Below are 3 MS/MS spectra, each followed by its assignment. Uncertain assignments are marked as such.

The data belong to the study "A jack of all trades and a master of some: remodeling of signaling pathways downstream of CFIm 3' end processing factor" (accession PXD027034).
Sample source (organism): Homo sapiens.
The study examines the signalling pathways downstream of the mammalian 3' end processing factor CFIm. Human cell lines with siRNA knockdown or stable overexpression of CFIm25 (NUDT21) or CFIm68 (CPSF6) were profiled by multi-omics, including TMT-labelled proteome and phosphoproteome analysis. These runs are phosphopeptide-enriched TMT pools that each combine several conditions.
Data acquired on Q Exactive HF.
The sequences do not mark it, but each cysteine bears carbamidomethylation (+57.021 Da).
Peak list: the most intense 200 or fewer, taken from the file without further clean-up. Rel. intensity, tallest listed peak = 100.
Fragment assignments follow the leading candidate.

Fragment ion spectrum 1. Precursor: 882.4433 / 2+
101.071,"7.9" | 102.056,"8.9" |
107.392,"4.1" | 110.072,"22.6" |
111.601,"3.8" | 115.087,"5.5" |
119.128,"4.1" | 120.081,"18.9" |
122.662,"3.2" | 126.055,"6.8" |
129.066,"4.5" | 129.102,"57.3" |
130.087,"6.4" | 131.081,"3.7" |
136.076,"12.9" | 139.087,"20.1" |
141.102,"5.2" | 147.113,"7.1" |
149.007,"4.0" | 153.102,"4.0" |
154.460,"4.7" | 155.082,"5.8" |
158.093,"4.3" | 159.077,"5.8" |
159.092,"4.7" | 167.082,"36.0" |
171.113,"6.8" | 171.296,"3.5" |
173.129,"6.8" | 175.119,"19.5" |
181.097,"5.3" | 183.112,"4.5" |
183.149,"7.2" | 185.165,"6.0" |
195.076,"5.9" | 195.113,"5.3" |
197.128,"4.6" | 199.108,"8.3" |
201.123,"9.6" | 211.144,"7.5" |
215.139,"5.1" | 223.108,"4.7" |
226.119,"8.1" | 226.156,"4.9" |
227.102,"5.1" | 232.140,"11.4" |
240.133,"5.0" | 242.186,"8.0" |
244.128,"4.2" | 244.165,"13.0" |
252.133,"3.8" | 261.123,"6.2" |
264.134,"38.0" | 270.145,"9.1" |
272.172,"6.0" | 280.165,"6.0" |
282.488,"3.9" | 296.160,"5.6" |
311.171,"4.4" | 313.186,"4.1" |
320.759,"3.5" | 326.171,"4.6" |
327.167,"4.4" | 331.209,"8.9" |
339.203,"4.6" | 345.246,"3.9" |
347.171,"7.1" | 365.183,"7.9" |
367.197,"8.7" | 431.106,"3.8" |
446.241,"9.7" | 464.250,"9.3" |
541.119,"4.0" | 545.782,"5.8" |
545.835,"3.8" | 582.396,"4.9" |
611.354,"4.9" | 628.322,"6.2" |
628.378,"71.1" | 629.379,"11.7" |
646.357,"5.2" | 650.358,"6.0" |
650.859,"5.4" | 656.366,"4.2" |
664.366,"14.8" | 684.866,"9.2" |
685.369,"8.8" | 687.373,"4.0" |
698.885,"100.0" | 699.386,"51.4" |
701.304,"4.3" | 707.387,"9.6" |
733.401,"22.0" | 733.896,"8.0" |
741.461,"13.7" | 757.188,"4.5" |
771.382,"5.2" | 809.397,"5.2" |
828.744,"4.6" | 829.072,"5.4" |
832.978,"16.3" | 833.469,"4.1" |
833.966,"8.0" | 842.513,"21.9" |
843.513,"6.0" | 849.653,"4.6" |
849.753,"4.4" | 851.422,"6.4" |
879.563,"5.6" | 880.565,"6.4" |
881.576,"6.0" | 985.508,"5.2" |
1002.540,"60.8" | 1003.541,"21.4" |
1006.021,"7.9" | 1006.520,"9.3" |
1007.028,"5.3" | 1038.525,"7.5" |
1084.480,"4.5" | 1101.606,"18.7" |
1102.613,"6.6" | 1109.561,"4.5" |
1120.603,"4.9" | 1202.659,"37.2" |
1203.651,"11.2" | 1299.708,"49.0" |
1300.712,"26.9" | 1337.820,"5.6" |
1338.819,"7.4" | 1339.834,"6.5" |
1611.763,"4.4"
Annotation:
- 158.09: y1-NH3
- 171.11: PT-CO internal
- 173.13: a2
- 175.12: y1
- 181.10: PT-H2O internal
- 183.11: b2-H2O
- 183.15: IP-CO internal
- 195.11: PP internal
- 197.13: TI-H2O internal
- 199.11: PT internal
- 201.12: b2
- 211.14: IP internal
- 215.14: TI internal
- 232.14: y2
- 270.15: b3-H3PO4
- 296.16: PPT internal
- 331.21: y3
- 367.20: b4-H3PO4
- 464.25: b5-H3PO4
- 611.35: y6-NH3
- 628.38: y6
- 629.38: y6 iso1
- 650.36: y12 2+
- 650.86: y12 2+ iso1
- 664.37: b7-H3PO4
- 698.89: y13 2+
- 699.39: y13 2+ iso1
- 733.40: y14-H3PO4 2+
- 733.90: y14-H3PO4 2+ iso1
- 741.46: y7
- 842.51: y8
- 843.51: y8 iso1
- 985.51: y9-NH3
- 1002.54: y9
- 1003.54: y9 iso1
- 1038.53: b10-H3PO4
- 1101.61: y10
- 1102.61: y10 iso1
- 1202.66: y11
- 1203.65: y11 iso1
- 1299.71: y12
- 1300.71: y12 iso1
Shortlist:
1. TVS[+79.9663]PPTVCTIPTVVGR (very high, 98%)
Formula: C73H127N20O26PS

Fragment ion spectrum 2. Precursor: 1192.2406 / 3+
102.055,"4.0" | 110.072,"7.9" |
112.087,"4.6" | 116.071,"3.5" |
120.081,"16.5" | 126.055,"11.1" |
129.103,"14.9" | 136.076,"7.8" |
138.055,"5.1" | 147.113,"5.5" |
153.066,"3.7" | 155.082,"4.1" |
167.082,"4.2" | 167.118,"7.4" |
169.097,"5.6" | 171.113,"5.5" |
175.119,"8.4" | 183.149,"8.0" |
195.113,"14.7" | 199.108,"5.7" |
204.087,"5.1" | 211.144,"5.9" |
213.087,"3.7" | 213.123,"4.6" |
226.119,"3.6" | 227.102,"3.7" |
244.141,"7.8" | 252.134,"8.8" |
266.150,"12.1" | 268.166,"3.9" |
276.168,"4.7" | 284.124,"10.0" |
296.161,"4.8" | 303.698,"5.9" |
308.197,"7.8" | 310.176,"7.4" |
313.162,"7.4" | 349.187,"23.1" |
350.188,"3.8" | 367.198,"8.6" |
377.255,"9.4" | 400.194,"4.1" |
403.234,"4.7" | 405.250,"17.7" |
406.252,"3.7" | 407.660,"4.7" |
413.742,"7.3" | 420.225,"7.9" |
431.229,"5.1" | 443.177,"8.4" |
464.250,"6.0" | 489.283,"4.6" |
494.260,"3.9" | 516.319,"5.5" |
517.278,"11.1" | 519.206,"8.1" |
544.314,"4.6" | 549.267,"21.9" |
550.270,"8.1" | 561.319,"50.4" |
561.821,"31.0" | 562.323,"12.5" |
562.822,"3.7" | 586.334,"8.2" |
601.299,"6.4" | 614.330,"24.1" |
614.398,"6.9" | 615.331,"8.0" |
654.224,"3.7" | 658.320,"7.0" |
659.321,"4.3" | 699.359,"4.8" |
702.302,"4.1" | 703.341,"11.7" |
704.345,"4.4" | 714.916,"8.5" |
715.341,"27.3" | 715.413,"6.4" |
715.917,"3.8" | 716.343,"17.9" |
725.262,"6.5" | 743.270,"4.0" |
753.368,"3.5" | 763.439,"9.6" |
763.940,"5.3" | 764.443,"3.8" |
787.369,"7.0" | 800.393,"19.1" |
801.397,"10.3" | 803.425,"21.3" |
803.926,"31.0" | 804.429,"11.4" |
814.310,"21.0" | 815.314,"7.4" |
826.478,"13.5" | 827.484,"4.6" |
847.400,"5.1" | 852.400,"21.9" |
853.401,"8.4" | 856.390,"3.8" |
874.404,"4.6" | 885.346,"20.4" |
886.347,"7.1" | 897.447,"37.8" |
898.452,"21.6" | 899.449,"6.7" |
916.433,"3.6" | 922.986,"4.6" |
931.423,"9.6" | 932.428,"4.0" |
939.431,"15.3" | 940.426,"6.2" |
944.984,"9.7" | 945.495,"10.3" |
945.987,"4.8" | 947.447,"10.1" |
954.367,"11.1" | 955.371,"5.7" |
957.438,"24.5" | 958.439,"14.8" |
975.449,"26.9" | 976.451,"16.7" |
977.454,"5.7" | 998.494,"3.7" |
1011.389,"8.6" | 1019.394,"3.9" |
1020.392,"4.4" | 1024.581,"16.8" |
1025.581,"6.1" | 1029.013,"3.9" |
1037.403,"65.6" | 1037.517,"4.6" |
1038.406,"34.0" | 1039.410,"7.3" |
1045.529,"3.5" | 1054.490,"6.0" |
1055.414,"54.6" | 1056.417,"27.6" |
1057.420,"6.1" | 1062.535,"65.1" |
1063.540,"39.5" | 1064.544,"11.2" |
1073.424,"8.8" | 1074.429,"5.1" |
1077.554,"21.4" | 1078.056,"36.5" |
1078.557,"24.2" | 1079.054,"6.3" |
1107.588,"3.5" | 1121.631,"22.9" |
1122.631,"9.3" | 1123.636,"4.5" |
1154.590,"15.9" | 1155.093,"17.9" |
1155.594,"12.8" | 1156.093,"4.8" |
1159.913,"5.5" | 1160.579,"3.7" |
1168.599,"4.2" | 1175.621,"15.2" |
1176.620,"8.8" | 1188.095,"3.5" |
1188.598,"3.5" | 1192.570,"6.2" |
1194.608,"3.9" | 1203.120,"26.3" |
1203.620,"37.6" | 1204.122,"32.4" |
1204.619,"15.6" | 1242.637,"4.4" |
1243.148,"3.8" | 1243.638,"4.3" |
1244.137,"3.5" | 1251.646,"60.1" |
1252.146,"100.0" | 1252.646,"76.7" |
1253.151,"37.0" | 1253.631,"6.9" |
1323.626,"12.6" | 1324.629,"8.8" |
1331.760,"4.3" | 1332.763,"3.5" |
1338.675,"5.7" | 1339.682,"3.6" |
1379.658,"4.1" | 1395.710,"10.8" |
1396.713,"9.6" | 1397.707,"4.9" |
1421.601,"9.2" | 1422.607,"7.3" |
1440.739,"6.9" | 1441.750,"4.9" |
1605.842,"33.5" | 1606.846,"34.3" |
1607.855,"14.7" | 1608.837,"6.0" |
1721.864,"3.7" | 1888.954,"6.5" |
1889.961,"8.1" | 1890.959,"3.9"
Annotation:
- 110.07: H immonium
- 112.09: R-NH3 immonium
- 129.10: y1-H2O
- 136.08: Y immonium
- 147.11: y1
- 155.08: PG internal
- 167.12: PP-CO internal
- 169.10: PA internal
- 171.11: LG internal
- 183.15: PL-CO internal
- 195.11: PP internal
- 199.11: TP internal
- 211.14: PL internal
- 213.09: DP internal
- 244.14: b2
- 252.13: PPG internal
- 266.15: PPA internal
- 268.17: PLG internal
- 284.12: PAD internal
- 296.16: TPP internal
- 310.18: y2
- 313.16: b3-H3PO4
- 349.19: PPPG internal
- 350.19: PPPG internal iso1
- 400.19: b4-H3PO4
- 407.66: b8 2+
- 420.23: y3-H2O
- 431.23: PLGY internal
- 443.18: b9 2+
- 494.26: PADPL internal
- 517.28: PPGPPA internal
- 544.31: PLGYL internal
- 549.27: PPAPAD internal
- 550.27: PPAPAD internal iso1
- 601.30: y4
- 654.22: b6-H2O
- 658.32: y5
- 659.32: y5 iso1
- 702.30: b15-H2O 2+
- 715.34: y6
- 716.34: y6 iso1
- 725.26: b7-H2O
- 743.27: b7
- 787.37: b9-H3PO4
- 803.43: y14 2+
- 803.93: y14 2+ iso1
- 804.43: y14 2+ iso2
- 814.31: b8
- 815.31: b8 iso1
- 852.40: y7
- 853.40: y7 iso1
- 874.40: b10-H3PO4
- 885.35: b9
- 886.35: b9 iso1
- 944.98: y17 2+
- 945.50: y17 2+ iso1
- 945.99: y17 2+ iso2
- 954.37: b10-H2O
- 955.37: b10-H2O iso1
- 975.45: b11-H3PO4
- 976.45: b11-H3PO4 iso1
- 977.45: b11-H3PO4 iso2
- 1055.41: b11-H2O
- 1056.42: b11-H2O iso1
- 1057.42: b11-H2O iso2
- 1062.54: y9
- 1063.54: y9 iso1
- 1064.54: y9 iso2
- 1073.42: b11
- 1074.43: b11 iso1
- 1077.55: y20 2+
- 1078.06: y20 2+ iso1
- 1078.56: y20 2+ iso2
- 1079.05: y20 2+ iso3
- 1154.59: y22 2+
- 1155.09: y22 2+ iso1
- 1155.59: y22 2+ iso2
- 1156.09: y22 2+ iso3
- 1175.62: y10
- 1176.62: y10 iso1
- 1194.61: y23-NH3 2+
- 1203.12: y23 2+
- 1203.62: y23 2+ iso1
- 1204.12: y23 2+ iso2
- 1204.62: y23 2+ iso3
- 1242.64: y24-H2O 2+
- 1243.15: y24-H2O 2+ iso1
- 1243.64: y24-H2O 2+ iso2
- 1244.14: y24-H2O 2+ iso3
- 1251.65: y24 2+
- 1252.15: y24 2+ iso1
- 1252.65: y24 2+ iso2
- 1253.15: y24 2+ iso3
- 1323.63: b15-H3PO4
- 1324.63: b15-H3PO4 iso1
- 1338.68: y11
- 1339.68: y11 iso1
- 1395.71: y12
- 1396.71: y12 iso1
- 1397.71: y12 iso2
- 1421.60: b15
- 1422.61: b15 iso1
- 1605.84: y14
- 1606.85: y14 iso1
- 1607.86: y14 iso2
- 1608.84: y14 iso3
- 1888.95: y17
- 1889.96: y17 iso1
- 1890.96: y17 iso2
Shortlist:
1. RSS[+79.9663]SSSAAASTPPPGPPAPADPLGYLPLHGGYQYK (very low, 30%)
2. RSSSS[+79.9663]SAAASTPPPGPPAPADPLGYLPLHGGYQYK (very low, 20%)
3. RSSS[+79.9663]SSAAASTPPPGPPAPADPLGYLPLHGGYQYK (very low, 20%)
4. RSSSSS[+79.9663]AAASTPPPGPPAPADPLGYLPLHGGYQYK (very low, 15%)
Positional isomers that this scan does not fully resolve.

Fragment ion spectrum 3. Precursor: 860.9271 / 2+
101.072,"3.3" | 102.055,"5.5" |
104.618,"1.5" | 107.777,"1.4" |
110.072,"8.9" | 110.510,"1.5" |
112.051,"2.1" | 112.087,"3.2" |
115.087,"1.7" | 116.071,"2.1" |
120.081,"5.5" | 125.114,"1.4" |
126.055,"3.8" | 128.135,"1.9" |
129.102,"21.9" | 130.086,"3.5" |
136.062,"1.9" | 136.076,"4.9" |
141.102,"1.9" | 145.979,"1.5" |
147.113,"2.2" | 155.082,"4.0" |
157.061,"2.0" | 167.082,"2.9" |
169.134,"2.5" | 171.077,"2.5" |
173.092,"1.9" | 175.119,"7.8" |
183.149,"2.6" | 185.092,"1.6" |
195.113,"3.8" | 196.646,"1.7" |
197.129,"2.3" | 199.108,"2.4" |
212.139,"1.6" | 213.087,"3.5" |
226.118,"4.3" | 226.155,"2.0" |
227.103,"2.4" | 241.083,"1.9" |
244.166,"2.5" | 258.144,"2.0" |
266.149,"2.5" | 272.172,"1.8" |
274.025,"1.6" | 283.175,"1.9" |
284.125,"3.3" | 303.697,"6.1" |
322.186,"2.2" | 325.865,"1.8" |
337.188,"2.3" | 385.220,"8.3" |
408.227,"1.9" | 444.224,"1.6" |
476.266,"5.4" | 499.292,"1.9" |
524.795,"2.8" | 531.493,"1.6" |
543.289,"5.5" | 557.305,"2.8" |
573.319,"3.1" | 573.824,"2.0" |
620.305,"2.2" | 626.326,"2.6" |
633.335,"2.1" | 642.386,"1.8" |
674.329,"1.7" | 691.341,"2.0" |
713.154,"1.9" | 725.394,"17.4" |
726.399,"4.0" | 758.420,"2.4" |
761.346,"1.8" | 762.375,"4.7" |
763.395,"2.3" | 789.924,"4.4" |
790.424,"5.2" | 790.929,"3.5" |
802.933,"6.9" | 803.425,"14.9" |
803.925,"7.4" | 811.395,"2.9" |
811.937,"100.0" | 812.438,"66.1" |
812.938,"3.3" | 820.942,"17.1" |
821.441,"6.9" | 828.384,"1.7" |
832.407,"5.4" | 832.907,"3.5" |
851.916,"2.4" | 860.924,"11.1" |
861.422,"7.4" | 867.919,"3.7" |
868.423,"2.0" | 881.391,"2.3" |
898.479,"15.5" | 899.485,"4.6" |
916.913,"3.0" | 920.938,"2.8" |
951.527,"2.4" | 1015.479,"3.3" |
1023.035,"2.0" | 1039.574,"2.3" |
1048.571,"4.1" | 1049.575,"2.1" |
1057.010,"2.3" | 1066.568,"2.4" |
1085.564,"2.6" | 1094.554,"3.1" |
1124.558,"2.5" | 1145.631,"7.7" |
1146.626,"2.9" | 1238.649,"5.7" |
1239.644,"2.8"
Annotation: none made
Shortlist: unknown